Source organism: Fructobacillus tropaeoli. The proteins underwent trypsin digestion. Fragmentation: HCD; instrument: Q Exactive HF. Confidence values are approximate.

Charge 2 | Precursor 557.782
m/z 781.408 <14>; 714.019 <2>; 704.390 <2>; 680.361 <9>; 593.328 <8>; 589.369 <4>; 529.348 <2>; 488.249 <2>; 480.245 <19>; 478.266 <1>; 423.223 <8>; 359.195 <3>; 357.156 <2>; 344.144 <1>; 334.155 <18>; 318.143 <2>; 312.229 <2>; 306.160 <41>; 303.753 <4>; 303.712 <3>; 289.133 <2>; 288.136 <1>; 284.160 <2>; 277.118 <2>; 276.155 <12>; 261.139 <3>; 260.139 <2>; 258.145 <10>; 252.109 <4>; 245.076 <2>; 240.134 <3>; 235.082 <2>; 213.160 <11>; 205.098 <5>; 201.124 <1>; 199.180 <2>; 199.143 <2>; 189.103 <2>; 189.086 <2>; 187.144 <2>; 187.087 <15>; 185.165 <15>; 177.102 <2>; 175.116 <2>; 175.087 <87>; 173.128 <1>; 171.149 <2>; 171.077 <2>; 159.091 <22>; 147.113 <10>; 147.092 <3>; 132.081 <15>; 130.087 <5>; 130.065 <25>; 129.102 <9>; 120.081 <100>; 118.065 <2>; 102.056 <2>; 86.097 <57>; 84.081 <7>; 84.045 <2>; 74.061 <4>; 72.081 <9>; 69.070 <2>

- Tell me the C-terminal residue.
  K, that is, lysine.

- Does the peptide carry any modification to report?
  None.

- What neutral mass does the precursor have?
  1113.549 Da, the result of (m/z minus 1.00728) times 2.

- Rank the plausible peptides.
  FWTSIGFEK
Match confidence: secure

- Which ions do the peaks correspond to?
  imm. T 74.061
imm. E-H2O 84.045
imm. K-NH3 84.081
imm. L/I 86.097
imm. E 102.056
imm. F 120.081
y1-H2O 129.102
y1-NH3 130.087
y1 147.113
imm. W 159.091
int. TS-H2O 171.077
int. SI-CO 173.128
int. GF-CO 177.102
int. TS 189.086
int. SI 201.124
int. GF 205.098
y2-H2O 258.145
int. WT-CO 260.139
y2 276.155
int. FE 277.118
int. WT 288.136
a2 306.160
b2 334.155
int. TSIG 359.195
y3 423.223
y4 480.245
int. WTSI 488.249
y5 593.328
y6 680.361
y7 781.408

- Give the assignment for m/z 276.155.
  The peak at m/z 276.155 is y2: the last 2 residues (EK), charge 1+.

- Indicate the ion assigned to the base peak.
  m/z 120.081 is imm. F: the immonium ion of phenylalanine.

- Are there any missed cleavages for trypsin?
  None were missed.